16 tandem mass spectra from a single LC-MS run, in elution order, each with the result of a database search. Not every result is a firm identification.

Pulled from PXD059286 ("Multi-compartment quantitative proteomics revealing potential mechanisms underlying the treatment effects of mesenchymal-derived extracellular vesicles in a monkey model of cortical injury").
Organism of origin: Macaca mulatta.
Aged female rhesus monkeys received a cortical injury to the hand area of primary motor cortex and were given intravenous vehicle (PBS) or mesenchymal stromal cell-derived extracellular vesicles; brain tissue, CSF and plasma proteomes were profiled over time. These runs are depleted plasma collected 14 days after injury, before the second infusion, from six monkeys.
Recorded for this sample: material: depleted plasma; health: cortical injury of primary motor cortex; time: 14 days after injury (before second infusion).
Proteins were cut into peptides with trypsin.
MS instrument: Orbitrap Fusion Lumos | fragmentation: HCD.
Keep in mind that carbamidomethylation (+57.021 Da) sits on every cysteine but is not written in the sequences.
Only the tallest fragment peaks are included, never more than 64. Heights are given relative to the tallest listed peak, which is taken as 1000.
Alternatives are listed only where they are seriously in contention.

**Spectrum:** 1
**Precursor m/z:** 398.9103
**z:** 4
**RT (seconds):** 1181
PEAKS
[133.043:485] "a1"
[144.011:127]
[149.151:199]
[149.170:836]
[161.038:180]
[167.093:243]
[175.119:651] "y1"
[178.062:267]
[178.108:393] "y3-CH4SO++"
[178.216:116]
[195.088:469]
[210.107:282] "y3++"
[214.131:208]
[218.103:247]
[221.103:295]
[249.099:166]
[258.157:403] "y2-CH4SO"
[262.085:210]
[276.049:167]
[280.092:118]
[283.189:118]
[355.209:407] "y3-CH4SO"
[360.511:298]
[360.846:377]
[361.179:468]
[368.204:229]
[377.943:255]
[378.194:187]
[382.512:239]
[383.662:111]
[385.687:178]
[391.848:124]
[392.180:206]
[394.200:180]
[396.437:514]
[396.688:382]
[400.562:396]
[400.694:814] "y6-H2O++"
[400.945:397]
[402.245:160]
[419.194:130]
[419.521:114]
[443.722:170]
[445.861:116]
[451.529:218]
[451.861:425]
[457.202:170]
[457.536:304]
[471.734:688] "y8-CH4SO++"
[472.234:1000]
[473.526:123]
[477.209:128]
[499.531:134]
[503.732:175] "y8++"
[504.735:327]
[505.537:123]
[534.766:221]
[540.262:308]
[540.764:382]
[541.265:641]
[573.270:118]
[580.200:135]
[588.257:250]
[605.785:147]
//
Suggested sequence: CCEHGMRENPM(ox)R
Estimated probability: 75%
Could also be: CCEHGM(ox)RENPMR (prob. 15%)
The fragments leave the site open.
Precursor neutral mass: 1591.612 Da

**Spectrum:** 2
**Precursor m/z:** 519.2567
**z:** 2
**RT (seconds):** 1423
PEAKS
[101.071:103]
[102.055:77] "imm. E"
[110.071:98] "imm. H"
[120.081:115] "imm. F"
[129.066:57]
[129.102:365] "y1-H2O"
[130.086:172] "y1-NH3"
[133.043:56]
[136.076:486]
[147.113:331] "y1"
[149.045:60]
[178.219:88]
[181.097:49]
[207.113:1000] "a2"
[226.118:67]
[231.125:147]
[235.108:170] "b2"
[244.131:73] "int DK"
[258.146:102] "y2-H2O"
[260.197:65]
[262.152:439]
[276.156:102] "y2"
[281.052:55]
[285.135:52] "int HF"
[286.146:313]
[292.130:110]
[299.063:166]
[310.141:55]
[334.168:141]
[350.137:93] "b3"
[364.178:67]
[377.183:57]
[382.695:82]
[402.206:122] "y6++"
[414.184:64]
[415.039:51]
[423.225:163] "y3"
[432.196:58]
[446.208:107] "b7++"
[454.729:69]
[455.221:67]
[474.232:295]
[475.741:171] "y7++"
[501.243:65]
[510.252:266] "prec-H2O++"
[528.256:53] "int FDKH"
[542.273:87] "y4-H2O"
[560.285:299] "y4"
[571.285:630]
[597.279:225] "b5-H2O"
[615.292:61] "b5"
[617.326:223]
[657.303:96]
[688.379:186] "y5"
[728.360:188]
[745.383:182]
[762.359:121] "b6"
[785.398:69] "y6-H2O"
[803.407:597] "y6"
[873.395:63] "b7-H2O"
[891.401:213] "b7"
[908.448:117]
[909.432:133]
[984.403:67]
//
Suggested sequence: SFDKHFEK
Estimated probability: 99%
Mods: none
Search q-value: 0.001
Precursor neutral mass: 1036.499 Da
Likely also present: GAYQNNEIK, 2+, precursor 518.76. Ions: 129.07 [b2], 260.20 [y2], 292.13 [b3], 617.33 [y5], 745.38 [y6], 908.45 [y7]

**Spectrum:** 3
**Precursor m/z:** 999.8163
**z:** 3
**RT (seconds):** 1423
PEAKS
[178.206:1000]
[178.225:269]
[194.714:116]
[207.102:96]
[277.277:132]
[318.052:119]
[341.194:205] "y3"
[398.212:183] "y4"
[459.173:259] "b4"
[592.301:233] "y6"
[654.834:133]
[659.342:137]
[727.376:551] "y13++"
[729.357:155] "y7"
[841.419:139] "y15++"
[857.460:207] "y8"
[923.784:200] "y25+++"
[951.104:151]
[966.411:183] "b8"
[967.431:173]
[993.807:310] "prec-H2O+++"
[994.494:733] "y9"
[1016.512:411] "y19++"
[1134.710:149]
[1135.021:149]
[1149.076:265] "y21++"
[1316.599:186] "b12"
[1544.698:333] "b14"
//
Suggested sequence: LDDDLEHQGGHVLDHGHKHKHGHGHGK
Estimated probability: 90%
Mods: none
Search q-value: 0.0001
Precursor neutral mass: 2996.427 Da

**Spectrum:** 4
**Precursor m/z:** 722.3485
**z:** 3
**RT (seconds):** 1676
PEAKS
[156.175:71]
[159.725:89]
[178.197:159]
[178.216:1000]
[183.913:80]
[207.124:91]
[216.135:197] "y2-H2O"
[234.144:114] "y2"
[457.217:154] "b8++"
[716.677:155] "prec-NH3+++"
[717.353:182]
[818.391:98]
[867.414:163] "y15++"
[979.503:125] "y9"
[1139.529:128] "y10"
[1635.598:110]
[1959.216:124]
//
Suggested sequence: DTSKVMNHICSKQDSISSK
Estimated probability: 90%
Mods: only the fixed ones
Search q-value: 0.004
Precursor neutral mass: 2164.024 Da

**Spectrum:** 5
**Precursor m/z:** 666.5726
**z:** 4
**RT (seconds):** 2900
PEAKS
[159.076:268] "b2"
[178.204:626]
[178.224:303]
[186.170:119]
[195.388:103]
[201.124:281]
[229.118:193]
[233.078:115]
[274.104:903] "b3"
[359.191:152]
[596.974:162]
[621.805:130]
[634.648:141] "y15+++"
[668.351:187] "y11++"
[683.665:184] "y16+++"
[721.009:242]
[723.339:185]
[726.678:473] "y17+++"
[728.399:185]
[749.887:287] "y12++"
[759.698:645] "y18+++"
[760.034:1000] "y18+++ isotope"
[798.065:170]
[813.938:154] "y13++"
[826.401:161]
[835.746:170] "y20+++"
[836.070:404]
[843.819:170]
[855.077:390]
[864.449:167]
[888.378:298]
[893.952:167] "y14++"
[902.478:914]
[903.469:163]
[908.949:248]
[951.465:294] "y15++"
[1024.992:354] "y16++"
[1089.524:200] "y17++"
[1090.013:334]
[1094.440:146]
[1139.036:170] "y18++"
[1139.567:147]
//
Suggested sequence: TGDIVEFDCKYGYRPTKSHSFR
Estimated probability: 90%
Mods: only the fixed ones
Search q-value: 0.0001
Precursor neutral mass: 2662.261 Da

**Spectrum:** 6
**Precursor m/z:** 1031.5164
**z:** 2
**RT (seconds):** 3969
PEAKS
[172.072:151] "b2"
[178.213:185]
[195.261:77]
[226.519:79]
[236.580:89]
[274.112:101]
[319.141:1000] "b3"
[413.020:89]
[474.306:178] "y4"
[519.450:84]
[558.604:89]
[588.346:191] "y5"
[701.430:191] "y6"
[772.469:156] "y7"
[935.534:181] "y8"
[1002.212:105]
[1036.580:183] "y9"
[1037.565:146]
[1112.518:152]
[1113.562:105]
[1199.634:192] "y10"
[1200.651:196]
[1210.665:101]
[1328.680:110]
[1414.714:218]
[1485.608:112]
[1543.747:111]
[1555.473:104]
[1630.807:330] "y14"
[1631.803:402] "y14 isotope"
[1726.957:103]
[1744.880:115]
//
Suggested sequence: NGFISESQYTYALNKQAK
Estimated probability: 99%
Mods: none
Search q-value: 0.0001
Precursor neutral mass: 2061.018 Da

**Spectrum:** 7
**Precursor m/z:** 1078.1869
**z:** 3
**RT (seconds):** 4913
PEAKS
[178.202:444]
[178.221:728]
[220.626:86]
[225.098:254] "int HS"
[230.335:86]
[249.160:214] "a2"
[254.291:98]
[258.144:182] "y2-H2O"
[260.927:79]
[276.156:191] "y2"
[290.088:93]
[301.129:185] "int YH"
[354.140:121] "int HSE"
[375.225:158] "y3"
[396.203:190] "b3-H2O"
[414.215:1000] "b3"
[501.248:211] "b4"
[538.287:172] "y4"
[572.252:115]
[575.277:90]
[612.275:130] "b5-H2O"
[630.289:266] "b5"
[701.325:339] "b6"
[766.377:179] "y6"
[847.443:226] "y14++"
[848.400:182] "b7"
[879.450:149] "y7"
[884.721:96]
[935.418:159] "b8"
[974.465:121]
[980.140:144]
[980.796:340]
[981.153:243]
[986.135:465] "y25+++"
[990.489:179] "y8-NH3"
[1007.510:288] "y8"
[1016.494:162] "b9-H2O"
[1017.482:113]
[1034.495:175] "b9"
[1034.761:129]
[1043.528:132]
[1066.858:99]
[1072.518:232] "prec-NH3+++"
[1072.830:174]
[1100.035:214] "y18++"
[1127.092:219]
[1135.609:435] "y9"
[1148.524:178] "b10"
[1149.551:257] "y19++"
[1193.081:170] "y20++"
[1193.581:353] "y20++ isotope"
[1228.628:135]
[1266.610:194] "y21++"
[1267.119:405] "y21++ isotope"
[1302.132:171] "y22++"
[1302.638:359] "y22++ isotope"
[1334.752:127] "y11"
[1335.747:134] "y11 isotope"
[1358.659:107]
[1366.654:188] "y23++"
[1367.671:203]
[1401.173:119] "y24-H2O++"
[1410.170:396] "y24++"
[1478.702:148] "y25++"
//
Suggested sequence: LYHSEAFSVNFEDTEEAKKQINNYVEK
Estimated probability: 99%
Mods: none
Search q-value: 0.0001
Precursor neutral mass: 3231.539 Da

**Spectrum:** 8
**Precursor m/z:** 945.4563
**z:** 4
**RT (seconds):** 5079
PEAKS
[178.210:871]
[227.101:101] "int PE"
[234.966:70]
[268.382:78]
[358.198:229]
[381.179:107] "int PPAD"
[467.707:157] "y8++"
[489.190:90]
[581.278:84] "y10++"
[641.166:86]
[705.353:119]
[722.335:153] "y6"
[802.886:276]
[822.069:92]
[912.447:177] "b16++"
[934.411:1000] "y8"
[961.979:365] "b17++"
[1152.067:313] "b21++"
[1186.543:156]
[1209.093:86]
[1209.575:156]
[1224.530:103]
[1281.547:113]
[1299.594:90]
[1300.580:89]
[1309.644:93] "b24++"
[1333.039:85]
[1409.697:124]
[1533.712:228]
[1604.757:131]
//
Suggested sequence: TLDPERLGQEGVQREDVPPADLSDQVPDTESETR
Estimated probability: 60%
Precursor neutral mass: 3777.796 Da

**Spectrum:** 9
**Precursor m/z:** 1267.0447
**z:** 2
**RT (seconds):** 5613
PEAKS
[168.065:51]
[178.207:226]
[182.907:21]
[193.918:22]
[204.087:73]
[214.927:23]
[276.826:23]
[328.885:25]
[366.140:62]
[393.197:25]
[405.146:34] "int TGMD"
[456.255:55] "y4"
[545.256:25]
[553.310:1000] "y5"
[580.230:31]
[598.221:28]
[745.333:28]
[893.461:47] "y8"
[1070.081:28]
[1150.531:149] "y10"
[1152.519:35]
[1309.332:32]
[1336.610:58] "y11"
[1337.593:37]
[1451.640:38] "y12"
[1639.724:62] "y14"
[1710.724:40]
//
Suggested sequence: MSTGMDSLASTDWPCPQDPPPSR
Estimated probability: 90%
Mods: only the fixed ones
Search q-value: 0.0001
Precursor neutral mass: 2532.075 Da

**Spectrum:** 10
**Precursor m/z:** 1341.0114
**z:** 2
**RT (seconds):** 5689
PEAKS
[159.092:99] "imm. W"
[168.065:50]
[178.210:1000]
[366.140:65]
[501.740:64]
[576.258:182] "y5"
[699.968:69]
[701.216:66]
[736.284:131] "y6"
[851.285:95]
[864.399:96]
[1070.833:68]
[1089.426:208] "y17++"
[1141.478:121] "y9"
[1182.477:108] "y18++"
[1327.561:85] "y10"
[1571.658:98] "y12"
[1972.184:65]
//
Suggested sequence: DSDWPFCSDEDWNYKCPSGCR
Estimated probability: 90%
Mods: only the fixed ones
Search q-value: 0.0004
Precursor neutral mass: 2680.008 Da

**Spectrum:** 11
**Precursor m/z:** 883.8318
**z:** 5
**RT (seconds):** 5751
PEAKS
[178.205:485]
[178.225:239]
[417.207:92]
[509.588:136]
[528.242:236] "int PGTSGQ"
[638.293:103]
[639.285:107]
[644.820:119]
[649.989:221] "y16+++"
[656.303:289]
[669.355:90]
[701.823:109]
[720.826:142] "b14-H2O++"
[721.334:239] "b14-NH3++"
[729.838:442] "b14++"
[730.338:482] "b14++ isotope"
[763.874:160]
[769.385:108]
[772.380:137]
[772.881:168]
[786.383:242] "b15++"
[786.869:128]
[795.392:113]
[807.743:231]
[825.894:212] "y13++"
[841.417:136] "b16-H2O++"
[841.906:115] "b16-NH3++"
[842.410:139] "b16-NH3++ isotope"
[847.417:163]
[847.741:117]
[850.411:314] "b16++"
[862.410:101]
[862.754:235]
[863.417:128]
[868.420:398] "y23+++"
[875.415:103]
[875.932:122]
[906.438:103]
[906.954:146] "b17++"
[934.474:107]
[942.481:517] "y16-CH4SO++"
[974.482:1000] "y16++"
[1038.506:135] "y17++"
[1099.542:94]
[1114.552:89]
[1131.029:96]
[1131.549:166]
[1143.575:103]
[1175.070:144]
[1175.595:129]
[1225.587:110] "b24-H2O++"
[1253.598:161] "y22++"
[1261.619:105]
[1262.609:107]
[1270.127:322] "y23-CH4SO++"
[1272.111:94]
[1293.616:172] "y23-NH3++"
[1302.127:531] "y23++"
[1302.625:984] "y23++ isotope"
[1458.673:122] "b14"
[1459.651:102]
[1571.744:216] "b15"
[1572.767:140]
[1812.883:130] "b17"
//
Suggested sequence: TPFITHPGYDTGNGIQLPGTSGQQPTVGQQM(ox)IFEEHGFRR
Estimated probability: 90%
Mods: oxidation on M31
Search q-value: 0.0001
Precursor neutral mass: 4414.123 Da

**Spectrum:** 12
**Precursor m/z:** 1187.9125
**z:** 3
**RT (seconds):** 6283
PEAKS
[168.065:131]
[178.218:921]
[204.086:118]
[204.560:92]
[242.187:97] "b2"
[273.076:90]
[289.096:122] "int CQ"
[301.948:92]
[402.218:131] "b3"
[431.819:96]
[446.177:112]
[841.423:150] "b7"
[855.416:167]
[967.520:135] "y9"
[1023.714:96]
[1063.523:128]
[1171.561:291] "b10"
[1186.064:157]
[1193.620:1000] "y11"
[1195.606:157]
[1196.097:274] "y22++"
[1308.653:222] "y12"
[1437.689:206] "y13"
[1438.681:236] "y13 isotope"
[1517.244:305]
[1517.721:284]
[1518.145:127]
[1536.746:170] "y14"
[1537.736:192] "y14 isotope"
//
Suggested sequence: LKCQPVDCGIPESIENGKVEDPESTLFGSVTR
Estimated probability: 90%
Mods: only the fixed ones
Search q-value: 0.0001
Precursor neutral mass: 3560.716 Da

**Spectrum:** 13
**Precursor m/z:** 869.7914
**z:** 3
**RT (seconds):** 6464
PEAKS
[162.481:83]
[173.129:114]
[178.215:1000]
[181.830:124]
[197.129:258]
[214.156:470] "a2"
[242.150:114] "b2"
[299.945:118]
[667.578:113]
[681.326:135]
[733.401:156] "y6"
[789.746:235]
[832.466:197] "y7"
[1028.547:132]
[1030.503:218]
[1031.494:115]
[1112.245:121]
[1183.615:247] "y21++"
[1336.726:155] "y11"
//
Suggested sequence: QLPGGQNQVSYVYLEVVSKHFSK
Estimated probability: 60%
Precursor neutral mass: 2606.352 Da

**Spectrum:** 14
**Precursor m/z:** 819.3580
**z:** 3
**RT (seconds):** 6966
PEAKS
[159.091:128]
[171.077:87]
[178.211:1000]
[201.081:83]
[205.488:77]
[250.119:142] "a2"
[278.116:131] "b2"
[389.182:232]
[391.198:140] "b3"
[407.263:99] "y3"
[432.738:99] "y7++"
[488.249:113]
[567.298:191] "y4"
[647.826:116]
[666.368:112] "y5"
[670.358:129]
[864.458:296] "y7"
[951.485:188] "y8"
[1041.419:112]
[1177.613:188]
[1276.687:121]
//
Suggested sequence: NYLSM(ox)VGSCCTSESPTVCFLK
Estimated probability: 90%
Mods: oxidation on M5
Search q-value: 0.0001
Precursor neutral mass: 2455.052 Da

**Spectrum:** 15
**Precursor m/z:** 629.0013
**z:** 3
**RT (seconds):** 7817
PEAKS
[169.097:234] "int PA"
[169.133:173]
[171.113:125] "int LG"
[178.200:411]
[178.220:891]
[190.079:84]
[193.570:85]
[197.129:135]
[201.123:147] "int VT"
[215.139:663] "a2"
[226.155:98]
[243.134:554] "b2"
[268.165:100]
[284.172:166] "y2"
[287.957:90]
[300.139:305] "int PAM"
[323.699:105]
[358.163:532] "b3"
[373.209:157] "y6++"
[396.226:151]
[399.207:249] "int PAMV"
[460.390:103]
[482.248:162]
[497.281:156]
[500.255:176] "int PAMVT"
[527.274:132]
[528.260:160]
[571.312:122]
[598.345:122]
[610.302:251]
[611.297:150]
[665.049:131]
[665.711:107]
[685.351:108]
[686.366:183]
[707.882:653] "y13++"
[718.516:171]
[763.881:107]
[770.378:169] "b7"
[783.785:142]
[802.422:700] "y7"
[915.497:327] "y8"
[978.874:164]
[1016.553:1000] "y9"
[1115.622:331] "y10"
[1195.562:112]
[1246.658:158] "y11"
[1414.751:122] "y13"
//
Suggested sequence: IEDLPAMVTLGNSFLHK
Estimated probability: 99%
Mods: none
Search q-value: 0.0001
Precursor neutral mass: 1883.982 Da

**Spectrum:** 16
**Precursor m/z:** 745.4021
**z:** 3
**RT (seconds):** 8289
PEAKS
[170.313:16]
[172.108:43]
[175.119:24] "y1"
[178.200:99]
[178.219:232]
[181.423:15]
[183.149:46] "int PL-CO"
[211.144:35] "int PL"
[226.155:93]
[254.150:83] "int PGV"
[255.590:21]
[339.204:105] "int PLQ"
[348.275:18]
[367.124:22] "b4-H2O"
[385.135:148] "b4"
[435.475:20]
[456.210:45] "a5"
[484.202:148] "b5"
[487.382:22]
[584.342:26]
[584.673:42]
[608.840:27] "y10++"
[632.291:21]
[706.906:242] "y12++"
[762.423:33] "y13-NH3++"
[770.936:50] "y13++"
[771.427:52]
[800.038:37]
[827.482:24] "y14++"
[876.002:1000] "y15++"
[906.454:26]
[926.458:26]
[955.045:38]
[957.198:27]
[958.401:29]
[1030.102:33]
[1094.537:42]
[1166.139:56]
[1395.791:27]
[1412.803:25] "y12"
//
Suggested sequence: DDPGVPLQPVTPLQLFEGRR
Estimated probability: 90%
Mods: none
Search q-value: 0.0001
Precursor neutral mass: 2233.184 Da